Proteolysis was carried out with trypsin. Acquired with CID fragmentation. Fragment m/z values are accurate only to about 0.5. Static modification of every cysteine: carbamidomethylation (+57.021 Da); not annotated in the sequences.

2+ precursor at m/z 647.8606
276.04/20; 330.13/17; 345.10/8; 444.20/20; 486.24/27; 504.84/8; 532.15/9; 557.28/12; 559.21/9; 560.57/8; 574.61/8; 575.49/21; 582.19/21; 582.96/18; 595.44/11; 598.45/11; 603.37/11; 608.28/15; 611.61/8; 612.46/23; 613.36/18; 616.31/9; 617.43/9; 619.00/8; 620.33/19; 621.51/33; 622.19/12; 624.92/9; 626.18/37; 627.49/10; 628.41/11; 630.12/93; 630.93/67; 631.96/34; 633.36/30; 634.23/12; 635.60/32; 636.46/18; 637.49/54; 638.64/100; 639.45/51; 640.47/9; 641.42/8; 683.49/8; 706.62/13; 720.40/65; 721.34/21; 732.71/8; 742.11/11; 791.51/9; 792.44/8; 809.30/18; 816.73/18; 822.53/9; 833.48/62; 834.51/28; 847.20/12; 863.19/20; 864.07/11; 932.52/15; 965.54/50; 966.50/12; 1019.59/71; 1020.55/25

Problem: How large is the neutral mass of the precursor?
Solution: Using (m/z − 1.00728) × 2, the mass is 1293.707 Da.

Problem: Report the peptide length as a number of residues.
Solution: It contains 11 residues.

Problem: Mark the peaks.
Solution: 330.13 = y3 +PTL, 486.24 = y4 +R, 633.36 = y5 +F, 720.40 = y6 +S, 833.48 = y7 +I, 932.52 = y8 +V, 1019.59 = y9 +S, 276.04 = b2 +FQ, 965.54 = b8, 616.31 = y5-NH3, 345.10 = b3-H2O, 444.20 = b4-H2O, 557.28 = b5-H2O, 638.64 = precursor-H2O^2, 634.23 = y5 M+1, 721.34 = y6 M+1, 834.51 = y7 M+1, 966.50 = b8 M+1, 1020.55 = y9 M+1

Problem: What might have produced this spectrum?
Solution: FQSVISFRPTL - 99%

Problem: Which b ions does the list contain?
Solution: b2 and b8.

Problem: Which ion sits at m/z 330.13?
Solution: The ion y3 accounts for m/z 330.13: the last 3 residues (PTL), charge 1+.

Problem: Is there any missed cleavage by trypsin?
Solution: None present.

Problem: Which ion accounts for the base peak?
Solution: m/z 638.64 corresponds to precursor-H2O^2, i.e. the whole peptide after loss of water.